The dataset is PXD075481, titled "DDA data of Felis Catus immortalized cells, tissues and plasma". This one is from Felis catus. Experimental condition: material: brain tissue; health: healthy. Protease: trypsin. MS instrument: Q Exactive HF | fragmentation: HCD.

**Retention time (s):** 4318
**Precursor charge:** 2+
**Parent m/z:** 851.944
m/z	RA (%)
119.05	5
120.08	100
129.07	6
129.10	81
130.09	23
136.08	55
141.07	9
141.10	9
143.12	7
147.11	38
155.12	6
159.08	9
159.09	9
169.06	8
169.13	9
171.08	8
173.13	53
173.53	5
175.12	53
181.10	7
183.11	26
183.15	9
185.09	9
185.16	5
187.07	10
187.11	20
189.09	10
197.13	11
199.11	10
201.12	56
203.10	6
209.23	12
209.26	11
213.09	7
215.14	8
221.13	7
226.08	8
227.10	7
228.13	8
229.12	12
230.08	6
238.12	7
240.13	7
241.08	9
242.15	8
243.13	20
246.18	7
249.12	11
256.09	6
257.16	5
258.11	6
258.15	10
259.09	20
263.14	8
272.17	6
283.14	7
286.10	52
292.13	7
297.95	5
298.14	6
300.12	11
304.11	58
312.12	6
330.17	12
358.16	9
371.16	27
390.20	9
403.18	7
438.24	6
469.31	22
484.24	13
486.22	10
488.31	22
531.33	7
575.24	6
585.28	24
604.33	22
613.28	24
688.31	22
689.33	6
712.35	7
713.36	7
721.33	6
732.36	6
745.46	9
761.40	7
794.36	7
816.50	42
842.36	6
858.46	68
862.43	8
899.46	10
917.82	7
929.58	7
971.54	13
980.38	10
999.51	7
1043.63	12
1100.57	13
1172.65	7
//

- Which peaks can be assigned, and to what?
    129.10 y1-H2O
  130.09 y1-NH3
  147.11 y1
  171.08 b2-H2O
  189.09 b2
  246.18 y2
  286.10 b3-H2O
  304.11 b3
  330.17 internal TVE
  358.16 internal DLE
  371.16 internal PSAD
  403.18 b4
  484.24 internal PSADL
  486.22 b5-H2O
  488.31 y4
  585.28 b6-H2O
  613.28 internal PSADLE
  761.40 y7
  858.46 y8
  971.54 y9
  1100.57 y10

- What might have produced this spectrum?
  TSDVTVELPSADLEVK
Estimated probability: 99%

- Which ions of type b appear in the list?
  b2, b3 and b4.